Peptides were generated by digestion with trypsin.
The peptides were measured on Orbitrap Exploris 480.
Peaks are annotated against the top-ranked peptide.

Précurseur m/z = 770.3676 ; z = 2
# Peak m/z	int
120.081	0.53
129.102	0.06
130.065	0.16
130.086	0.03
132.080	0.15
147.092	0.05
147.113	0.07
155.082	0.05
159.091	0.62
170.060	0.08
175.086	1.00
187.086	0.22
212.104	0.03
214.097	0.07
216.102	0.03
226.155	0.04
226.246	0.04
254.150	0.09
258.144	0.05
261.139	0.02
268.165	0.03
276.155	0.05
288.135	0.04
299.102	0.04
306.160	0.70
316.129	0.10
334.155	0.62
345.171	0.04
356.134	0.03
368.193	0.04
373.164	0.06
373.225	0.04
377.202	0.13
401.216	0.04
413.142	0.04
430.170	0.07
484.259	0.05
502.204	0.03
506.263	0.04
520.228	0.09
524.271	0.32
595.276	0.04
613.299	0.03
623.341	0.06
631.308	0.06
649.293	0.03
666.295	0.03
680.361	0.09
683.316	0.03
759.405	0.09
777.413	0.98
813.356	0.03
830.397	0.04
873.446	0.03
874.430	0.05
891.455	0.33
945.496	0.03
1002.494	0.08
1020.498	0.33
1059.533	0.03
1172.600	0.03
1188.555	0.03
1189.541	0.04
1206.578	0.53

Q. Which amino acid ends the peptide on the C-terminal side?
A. K, that is, lysine.

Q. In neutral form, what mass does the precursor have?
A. 1538.721 Da; that is (m/z − 1.00728) times 2.

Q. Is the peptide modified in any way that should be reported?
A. Modifications to report: none.

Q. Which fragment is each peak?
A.
ion	m/z
y1	147.113
y2	276.155
y3	377.202
y4	524.271
y5	623.341
y6	680.361
y7	777.413
y8	891.455
y9	1020.498
y10	1206.578
b2	334.155
b3	520.228
y1-18	129.102
y1-17	130.086
y2-18	258.144
y4-18	506.263
y7-18	759.405
y8-18	873.446
y8-17	874.430
y9-18	1002.494
y10-17	1189.541
y10-17^2	595.276
a2	306.160
int. PG	155.082
int. NP	212.104
int. PGV	254.150
int. WE-28	288.135
int. WE	316.129
int. WW-28	345.171
int. NPGV	368.193
int. WW	373.164
int. PGVF	401.216
int. WEN	430.170
int. WWE	502.204
int. PGVFTE	631.308
immonium F	120.081
immonium W	159.091

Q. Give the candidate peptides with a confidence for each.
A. FWWENPGVFTEK (confidence 99%)

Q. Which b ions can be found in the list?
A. b2 and b3.

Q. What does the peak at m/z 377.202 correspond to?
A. m/z 377.202 is due to y3, that is, the last 3 residues (TEK), charge 1+.

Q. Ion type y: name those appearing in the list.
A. y1, y2, y3, y4, y5, y6, y7, y8, y9 and y10.